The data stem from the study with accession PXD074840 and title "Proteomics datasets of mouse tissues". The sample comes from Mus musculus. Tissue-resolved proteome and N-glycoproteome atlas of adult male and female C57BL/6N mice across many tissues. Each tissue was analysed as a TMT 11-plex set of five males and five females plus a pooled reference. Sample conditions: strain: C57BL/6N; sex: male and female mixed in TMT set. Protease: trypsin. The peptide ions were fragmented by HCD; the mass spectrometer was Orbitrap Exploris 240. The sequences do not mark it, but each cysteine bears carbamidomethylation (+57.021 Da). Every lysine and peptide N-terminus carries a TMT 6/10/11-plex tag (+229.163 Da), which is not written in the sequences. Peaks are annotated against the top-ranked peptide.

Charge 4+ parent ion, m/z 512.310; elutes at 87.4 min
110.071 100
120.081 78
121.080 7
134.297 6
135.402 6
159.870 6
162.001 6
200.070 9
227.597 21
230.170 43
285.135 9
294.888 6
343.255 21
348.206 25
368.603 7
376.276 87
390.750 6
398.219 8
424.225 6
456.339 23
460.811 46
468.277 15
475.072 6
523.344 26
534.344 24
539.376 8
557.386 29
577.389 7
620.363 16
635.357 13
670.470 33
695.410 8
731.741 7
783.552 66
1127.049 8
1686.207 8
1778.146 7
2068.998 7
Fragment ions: {"376.276": "y1 +K", "523.344": "y2 +F", "343.255": "b1 +L", "456.339": "b2 +L", "557.386": "b3 +T", "670.470": "b4 +I", "783.552": "b5 +I", "460.811": "b6 2+ +H", "534.344": "b7 2+ +F", "620.363": "y3-NH3", "539.376": "b3-H2O", "285.135": "HF internal", "398.219": "IHF internal", "110.071": "imm H", "120.081": "imm F", "230.170": "tag ion"}
Leading candidate: LLTIIHFINDNFK (prob. 99%)
Mods: only the fixed ones
Calculated mass: 2045.2079 Da
Explained intensity: 76%
Cleavages seen: 9 of 12
Protein: Cytochrome P450 2F2 (Cyp2f2, P33267)
Taxon: Mus musculus
Observed mass: 2045.211 Da
Order not fixed by the main ion series: I8-N11